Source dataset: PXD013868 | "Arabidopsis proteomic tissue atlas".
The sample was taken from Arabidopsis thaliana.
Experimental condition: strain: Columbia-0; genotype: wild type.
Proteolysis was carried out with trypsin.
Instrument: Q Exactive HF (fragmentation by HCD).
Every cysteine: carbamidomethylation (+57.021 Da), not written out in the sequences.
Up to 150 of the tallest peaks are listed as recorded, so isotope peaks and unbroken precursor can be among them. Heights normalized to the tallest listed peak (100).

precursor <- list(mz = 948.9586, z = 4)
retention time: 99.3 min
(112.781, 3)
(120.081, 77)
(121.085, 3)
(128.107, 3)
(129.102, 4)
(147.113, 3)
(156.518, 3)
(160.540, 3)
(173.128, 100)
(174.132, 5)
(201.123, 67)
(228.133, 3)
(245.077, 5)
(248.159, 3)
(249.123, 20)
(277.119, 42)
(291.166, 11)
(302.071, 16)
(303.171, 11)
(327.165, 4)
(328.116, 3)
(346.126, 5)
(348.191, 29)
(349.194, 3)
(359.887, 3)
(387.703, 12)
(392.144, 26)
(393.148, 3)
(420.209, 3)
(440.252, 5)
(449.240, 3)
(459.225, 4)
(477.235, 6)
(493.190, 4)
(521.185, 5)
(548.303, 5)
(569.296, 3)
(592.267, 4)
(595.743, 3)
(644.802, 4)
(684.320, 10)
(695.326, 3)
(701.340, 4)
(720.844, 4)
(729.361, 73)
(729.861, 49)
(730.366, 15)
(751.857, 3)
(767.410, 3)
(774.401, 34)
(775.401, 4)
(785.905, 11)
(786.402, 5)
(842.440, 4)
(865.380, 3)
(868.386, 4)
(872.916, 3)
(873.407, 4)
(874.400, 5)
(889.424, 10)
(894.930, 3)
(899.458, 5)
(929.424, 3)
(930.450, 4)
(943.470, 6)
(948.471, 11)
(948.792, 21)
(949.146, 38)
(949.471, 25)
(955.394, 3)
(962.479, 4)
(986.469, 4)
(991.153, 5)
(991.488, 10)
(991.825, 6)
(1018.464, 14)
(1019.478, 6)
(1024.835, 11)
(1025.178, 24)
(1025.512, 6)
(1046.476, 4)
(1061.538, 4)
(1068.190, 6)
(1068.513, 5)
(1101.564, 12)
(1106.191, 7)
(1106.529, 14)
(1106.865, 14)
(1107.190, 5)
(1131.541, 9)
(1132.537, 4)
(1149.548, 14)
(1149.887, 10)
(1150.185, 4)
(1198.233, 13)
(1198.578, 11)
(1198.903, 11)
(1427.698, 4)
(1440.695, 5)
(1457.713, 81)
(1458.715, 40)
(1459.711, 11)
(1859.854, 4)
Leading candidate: SLFEDETSGGTTTHQGSFLNLLPTQIEDPEKEGSK, 99%
Calculated mass: 3791.8014 Da
Precursor mass error: +1.0 ppm
Explained intensity: 79%
Cleavages seen: 20 of 34
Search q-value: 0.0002
Order taken from the database: S1-L2, S8-Q15, G16-S17, F18-L19, P23-Q25, P29-E30, G33-S34
Fragment matches: 120.081 (F immonium); 121.085 (F immonium iso1); 129.102 (y(1)-H2O); 147.113 (y(1)); 173.128 (a(2)); 174.132 (a(2) iso1); 201.123 (b(2)); 228.133 (int LN); 245.077 (int ED); 249.123 (int FE-CO); 277.119 (int FE); 291.166 (y(3)); 327.165 (int PTQ); 328.116 (int DET-H2O); 346.126 (int DET); 348.191 (b(3)); 349.194 (b(3) iso1); 387.703 (y(7)^2); 392.144 (int FED); 393.148 (int FED iso1); 420.209 (y(4)); 440.252 (int LPTQ); 449.240 (a(4)); 459.225 (b(4)-H2O); 477.235 (b(4)); 521.185 (int FEDE); 548.303 (y(5)); 569.296 (int PTQIE); 592.267 (b(5)); 684.320 (int PTQIED); 720.844 (y(13)-NH3^2); 729.361 (y(13)^2); 729.861 (y(13)^2 iso1); 730.366 (y(13)^2 iso2); 774.401 (y(7)); 775.401 (y(7) iso1); 785.905 (y(14)^2); 786.402 (y(14)^2 iso1); 842.440 (y(15)^2); 868.386 (b(17)^2); 889.424 (y(8)); 899.458 (y(16)^2); 991.153 (y(28)^3); 991.488 (y(28)^3 iso1); 991.825 (y(28)^3 iso2); 1018.464 (y(9)); 1024.835 (y(29)^3); 1025.178 (y(29)^3 iso1); 1025.512 (y(29)^3 iso2); 1046.476 (b(20)-H2O^2); 1101.564 (y(20)^2); 1106.191 (y(31)^3); 1106.529 (y(31)^3 iso1); 1106.865 (y(31)^3 iso2); 1107.190 (y(31)^3 iso3); 1131.541 (y(10)); 1132.537 (y(10) iso1); 1198.233 (y(33)^3); 1198.578 (y(33)^3 iso1); 1198.903 (y(33)^3 iso2); 1440.695 (y(13)-NH3); 1457.713 (y(13)); 1458.715 (y(13) iso1); 1459.711 (y(13) iso2)